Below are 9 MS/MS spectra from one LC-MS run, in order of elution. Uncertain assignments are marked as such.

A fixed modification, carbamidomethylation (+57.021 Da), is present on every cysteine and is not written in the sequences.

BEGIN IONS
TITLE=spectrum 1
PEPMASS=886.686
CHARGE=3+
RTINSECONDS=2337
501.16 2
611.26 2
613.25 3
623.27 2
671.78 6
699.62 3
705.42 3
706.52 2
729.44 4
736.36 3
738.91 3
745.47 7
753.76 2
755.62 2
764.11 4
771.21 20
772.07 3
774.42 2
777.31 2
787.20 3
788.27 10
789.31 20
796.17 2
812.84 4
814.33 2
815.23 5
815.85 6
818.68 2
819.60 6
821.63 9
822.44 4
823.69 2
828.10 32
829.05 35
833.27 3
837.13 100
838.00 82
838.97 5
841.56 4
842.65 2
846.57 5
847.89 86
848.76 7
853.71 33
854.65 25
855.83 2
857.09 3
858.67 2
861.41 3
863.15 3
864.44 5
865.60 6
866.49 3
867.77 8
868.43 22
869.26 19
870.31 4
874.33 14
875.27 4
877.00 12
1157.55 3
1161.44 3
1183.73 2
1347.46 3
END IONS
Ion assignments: nothing assigned
Likeliest peptide: unknown

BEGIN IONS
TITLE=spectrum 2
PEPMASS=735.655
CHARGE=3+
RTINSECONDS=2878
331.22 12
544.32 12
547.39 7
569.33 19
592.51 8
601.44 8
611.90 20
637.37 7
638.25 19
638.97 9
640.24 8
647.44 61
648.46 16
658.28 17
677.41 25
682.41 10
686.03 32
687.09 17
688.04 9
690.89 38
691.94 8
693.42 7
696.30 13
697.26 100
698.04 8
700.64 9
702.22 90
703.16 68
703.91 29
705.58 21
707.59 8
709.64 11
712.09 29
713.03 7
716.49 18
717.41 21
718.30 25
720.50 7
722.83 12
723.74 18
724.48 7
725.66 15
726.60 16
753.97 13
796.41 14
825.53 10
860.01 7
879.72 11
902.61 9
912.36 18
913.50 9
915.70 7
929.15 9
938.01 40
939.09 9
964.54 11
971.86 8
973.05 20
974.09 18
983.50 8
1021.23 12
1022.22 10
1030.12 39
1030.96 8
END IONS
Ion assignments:
b13++	647.44
b20++	938.01
b22++	1030.12
b14++	690.89
y15++	705.58
b12++	611.90
y10	912.36
y8	658.28
b8	796.41
b16-H3PO4++	753.97
y3	331.22
y6	544.32
y9	825.53
y20++ or b20-H2O++	929.15
y10 13C	913.50
y7	601.44
y11	983.50
y13++	592.51
b11++	547.39
b18++	860.01
Likeliest peptide: NHPGSDTSPEAEASS[Phospho]GGGGVALK
Match confidence: 85%
Alternatives: NHPGSDTSPEAEAS[Phospho]SGGGGVALK (prob. 10%)
Localization is not certain.

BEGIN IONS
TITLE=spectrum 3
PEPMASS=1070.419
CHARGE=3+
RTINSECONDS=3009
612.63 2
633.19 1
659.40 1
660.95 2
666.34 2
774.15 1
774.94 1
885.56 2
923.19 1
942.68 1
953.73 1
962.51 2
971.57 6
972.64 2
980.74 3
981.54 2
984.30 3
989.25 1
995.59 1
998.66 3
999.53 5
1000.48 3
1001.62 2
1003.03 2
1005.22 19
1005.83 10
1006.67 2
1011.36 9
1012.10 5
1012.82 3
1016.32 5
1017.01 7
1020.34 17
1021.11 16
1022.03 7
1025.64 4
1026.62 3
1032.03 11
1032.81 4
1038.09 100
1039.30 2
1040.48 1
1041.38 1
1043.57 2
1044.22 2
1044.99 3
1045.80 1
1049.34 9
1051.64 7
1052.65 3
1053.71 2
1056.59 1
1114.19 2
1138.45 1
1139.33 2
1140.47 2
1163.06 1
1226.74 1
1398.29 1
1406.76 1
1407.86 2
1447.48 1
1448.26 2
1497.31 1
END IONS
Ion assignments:
precursor-H3PO4+++	1038.09
y26+++	1051.64
y8	1025.64
y8 13C	1026.62
b19-H3PO4++	1044.22
Likeliest peptide: GLM[Oxidation]AGGRPEGQYS[Phospho]EDEDT[Phospho]DTEEYREAK
Match confidence: 65%
Alternatives: GLM[Oxidation]AGGRPEGQY[Phospho]S[Phospho]EDEDTDTEEYREAK (prob. 10%); GLM[Oxidation]AGGRPEGQY[Phospho]SEDEDT[Phospho]DTEEYREAK (prob. 5%); GLM[Oxidation]AGGRPEGQYS[Phospho]EDEDTDT[Phospho]EEYREAK (prob. 5%)
Localization is not certain.

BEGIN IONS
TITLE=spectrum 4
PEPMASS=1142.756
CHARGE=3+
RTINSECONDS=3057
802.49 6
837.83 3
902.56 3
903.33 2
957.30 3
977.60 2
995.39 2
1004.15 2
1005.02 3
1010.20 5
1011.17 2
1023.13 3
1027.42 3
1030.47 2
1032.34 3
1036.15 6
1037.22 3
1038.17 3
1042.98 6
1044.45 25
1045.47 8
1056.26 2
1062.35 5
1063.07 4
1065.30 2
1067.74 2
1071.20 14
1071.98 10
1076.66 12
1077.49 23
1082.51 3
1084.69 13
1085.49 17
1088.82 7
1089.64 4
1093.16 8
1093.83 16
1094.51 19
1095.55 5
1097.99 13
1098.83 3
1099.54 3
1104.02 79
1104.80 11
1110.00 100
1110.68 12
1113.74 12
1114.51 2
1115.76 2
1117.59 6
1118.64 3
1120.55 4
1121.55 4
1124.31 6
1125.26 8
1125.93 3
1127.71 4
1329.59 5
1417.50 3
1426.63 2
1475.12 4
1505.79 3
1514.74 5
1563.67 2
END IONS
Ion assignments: nothing assigned
Likeliest peptide: not identified

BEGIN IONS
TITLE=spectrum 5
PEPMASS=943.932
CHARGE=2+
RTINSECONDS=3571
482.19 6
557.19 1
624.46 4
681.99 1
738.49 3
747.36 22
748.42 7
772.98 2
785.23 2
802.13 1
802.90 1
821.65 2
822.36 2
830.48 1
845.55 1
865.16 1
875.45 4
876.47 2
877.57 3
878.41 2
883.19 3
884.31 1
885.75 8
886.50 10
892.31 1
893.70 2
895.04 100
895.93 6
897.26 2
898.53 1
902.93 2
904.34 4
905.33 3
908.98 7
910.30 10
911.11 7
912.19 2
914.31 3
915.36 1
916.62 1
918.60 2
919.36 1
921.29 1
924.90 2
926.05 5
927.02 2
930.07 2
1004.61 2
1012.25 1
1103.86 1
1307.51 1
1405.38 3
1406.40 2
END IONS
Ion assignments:
precursor-H3PO4++	895.04
y7	747.36
y7 13C	748.42
y4	482.19
y8	875.45
y11++	624.46
y13++	738.49
b8-H3PO4	914.31
b7	883.19
b12	1405.38
y14-H3PO4++	772.98
y8 13C	876.47
b7-H3PO4	785.23
b12 13C	1406.40
b8-H3PO4 13C	915.36
b7 13C	884.31
b12-H3PO4	1307.51
b8	1012.25
Likeliest peptide: [Acetyl]-SDS[Phospho]LDNEEKPPAPPLR
Match confidence: 95%

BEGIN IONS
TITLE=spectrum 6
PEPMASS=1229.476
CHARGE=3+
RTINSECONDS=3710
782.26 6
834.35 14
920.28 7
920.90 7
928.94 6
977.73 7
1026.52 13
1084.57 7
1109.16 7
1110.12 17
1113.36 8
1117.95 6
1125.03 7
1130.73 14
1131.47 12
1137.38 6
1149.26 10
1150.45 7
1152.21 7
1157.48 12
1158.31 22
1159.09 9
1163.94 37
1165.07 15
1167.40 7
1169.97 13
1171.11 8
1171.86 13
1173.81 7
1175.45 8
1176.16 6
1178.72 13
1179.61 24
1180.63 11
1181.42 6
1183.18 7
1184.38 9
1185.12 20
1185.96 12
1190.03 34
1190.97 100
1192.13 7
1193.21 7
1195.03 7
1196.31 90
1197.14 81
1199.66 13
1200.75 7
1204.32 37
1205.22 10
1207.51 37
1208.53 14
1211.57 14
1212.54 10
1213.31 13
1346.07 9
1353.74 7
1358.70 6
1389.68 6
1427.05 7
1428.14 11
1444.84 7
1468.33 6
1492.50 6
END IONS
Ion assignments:
y10	1207.51
b22++	1190.03
y19++	1110.12
y10 13C	1208.53
y7	834.35
y18++	1026.52
y30+++	1149.26
y20++	1167.40
y21-H3PO4++	1183.18
b14	1468.33
Likeliest peptide: GPSS[Phospho]QEDESGGLEDS[Phospho]PDRGACSTPEM[Oxidation]PQFESVK
Match confidence: 35%
Alternatives: GPS[Phospho]SQEDESGGLEDS[Phospho]PDRGACSTPEM[Oxidation]PQFESVK (prob. 30%); GPSSQEDES[Phospho]GGLEDS[Phospho]PDRGACSTPEM[Oxidation]PQFESVK (prob. 15%)
Localization is not certain.

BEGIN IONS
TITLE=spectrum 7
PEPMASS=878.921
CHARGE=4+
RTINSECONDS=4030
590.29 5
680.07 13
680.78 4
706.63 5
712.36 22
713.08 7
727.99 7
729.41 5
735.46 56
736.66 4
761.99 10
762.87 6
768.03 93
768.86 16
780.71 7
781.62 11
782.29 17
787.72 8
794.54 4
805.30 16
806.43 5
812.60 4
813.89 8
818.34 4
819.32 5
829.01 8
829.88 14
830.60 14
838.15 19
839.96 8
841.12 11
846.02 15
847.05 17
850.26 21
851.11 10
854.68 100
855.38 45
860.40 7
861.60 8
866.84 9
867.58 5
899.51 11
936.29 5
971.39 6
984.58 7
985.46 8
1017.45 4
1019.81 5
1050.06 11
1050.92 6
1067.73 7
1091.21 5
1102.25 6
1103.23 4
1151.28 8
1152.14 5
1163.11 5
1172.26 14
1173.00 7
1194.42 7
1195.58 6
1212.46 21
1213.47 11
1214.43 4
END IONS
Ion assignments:
precursor-H3PO4++++	854.68
y22+++	768.03
y21+++ or y14++	735.46
b11	1212.46
y24+++	838.15
y26+++	899.51
b11 13C	1213.47
y16++	841.12
y30+++ or y20-H2O++	1050.06
y22++	1151.28
b7	818.34
Likeliest peptide: TPS[Phospho]PPEEPSPLPSPTAS[Phospho]PNHTLAPASPAPVRPR
Match confidence: 20%
Alternatives: TPS[Phospho]PPEEPSPLPS[Phospho]PTASPNHTLAPASPAPVRPR (prob. 20%); T[Phospho]PSPPEEPSPLPS[Phospho]PTASPNHTLAPASPAPVRPR (prob. 15%); T[Phospho]PSPPEEPSPLPSPTAS[Phospho]PNHTLAPASPAPVRPR (prob. 15%)
Localization is not certain.

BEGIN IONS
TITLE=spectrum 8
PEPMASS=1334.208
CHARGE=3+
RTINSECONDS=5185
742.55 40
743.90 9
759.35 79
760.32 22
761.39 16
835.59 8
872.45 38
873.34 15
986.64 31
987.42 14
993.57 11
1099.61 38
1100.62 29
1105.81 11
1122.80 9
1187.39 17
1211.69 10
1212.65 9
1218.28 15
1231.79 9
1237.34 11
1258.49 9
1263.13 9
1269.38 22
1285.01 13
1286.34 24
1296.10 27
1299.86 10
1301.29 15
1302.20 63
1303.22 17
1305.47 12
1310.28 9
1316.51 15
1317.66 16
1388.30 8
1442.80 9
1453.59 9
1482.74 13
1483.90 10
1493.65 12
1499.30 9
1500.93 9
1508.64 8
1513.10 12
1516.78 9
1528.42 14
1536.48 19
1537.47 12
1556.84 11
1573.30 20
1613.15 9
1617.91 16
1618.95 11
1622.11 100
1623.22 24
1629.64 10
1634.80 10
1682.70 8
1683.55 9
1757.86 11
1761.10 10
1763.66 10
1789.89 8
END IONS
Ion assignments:
b28++	1622.11
y7	759.35
y14++	742.55
y8	872.45
y10	1099.61
y9	986.64
y10 13C	1100.62
y7 13C	760.32
y22++	1187.39
y29++	1617.91
y8 13C	873.34
y24++	1316.51
y19++	993.57
y31++ or b31++	1763.66
y12	1299.86
y21++ or b18++	1122.80
b12 or b26-H2O++	1499.30
y16++	835.59
Likeliest peptide: DETEYEY[Phospho]SGSEEEEEENDSGEPSSILNLPGESTLR
Match confidence: 30%
Alternatives: DETEYEYS[Phospho]GSEEEEEENDSGEPSSILNLPGESTLR (prob. 25%); DETEYEYSGS[Phospho]EEEEEENDSGEPSSILNLPGESTLR (prob. 20%); DETEY[Phospho]EYSGSEEEEEENDSGEPSSILNLPGESTLR (prob. 15%)
Localization is not certain.

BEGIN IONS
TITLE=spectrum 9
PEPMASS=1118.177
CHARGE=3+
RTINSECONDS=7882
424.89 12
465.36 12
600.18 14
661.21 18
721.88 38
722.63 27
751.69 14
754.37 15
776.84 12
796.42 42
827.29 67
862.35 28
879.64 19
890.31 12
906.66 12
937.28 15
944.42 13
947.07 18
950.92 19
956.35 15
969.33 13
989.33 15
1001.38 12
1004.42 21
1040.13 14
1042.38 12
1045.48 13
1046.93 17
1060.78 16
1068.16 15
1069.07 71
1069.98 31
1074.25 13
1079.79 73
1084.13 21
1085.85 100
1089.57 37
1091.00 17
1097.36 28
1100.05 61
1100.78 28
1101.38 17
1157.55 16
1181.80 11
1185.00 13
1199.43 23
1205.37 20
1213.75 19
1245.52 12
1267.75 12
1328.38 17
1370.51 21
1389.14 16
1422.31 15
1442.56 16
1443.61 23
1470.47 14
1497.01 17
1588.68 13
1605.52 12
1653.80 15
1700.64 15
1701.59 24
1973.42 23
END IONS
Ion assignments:
precursor-H3PO4+++	1085.85
y15++	827.29
y13++ or y20-H2O+++	721.88
b21-H2O++	1089.57
y16++	862.35
y22++	1199.43
y26-H3PO4++	1370.51
b23++	1205.37
b18-H2O++	947.07
b12	1328.38
y20++	1091.00
y10	1157.55
y13	1442.56
b16	1700.64
b7	754.37
b9	956.35
y29+++	1042.38
b17-H2O++ or y25-H3PO4+++	890.31
Likeliest peptide: LDGETAS[Phospho]DSESRAETAPLPTSVDDTPEVLNR
Match confidence: 45%
Alternatives: LDGET[Phospho]ASDSESRAETAPLPTSVDDTPEVLNR (prob. 20%); LDGETASDS[Phospho]ESRAETAPLPTSVDDTPEVLNR (prob. 15%); LDGETASDSES[Phospho]RAETAPLPTSVDDTPEVLNR (prob. 5%)
Localization is not certain.

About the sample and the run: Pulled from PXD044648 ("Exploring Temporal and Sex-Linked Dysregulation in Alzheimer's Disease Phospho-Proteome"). Origin (species): Mus musculus. Sample conditions: material: hippocampus; time: 9 months of age; extract: TiO2-enriched phosphopeptides. Protein digestion was performed with trypsin. MS2 spectra: CID, acquired on LTQ Orbitrap Elite. The fragment scans are low resolution (about ±0.5 m/z).